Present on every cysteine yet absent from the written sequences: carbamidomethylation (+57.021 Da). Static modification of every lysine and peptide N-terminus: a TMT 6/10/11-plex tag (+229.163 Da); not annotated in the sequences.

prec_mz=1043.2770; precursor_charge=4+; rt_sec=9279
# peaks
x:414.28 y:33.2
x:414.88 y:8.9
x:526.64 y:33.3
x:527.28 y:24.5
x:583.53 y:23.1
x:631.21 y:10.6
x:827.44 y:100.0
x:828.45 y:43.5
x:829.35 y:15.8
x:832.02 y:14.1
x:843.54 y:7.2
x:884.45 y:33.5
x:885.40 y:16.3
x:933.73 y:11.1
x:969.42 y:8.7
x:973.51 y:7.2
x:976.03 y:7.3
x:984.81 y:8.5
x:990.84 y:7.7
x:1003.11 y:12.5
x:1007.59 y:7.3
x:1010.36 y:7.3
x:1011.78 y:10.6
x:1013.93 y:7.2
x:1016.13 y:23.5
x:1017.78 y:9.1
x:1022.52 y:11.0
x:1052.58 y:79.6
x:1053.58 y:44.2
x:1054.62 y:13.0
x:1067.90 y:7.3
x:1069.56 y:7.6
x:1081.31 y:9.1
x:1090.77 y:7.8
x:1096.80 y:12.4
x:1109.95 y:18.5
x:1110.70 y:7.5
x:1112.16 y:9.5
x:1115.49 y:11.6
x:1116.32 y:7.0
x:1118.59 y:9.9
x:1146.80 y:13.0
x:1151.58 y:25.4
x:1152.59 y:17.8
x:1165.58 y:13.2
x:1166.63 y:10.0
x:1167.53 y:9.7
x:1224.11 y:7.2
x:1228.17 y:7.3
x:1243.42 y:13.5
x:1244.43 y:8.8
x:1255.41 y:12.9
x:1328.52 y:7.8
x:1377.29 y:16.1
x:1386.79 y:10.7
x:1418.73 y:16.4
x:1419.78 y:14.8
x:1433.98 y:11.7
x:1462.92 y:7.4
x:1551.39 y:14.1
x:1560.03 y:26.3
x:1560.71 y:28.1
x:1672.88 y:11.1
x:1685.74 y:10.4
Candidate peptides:
1. TGDAGPVGPP[Oxidation]GPP[Oxidation]GPP[Oxidation]GPPGPP[Oxidation]SAGFDFSFLPQPPQEK	0.15
2. TGDAGPVGP[Oxidation]PGPP[Oxidation]GPP[Oxidation]GPP[Oxidation]GPPSAGFDFSFLPQPPQEK	0.15
3. other	0.70
Too few site-determining ions to place the modification firmly.
Precursor neutral mass: 4169.079 Da
Matched peaks (top candidate):
m/z 414.28: y5++ or b7++
m/z 526.64: y7++
m/z 583.53: y8++
m/z 631.21: b5
m/z 827.44: y5 or b7
m/z 843.54: b17++
m/z 884.45: b8
m/z 885.40: b8 M+1
m/z 933.73: y14++
m/z 969.42: b20++ or y15++
m/z 1017.78: b21++
m/z 1052.58: y7
m/z 1053.58: y7 M+1
m/z 1151.58: b11
m/z 1152.59: b11 M+1
m/z 1165.58: y8
m/z 1166.63: y8 M+1
m/z 1243.42: y21++
m/z 1255.41: b26++
m/z 1328.52: y23++
m/z 1418.73: b14
m/z 1419.78: b14 M+1
m/z 1560.03: b31++
m/z 1685.74: b17

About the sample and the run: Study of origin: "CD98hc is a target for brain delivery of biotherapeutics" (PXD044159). Sampled organism(s): Homo sapiens. Brain capillaries lysed in DDM buffer, sonicated, reduced/alkylated, TCA-precipitated, LysC/trypsin digested, TMT 10-plex labelled, pooled, high-pH reversed-phase fractionated into 8 fractions; LC-MS2/MS3 on Orbitrap Fusion. The digest was prepared with trypsin. The peptide ions were fragmented by CID; the mass spectrometer was Orbitrap Fusion. Fragment tolerance: 0.5 m/z.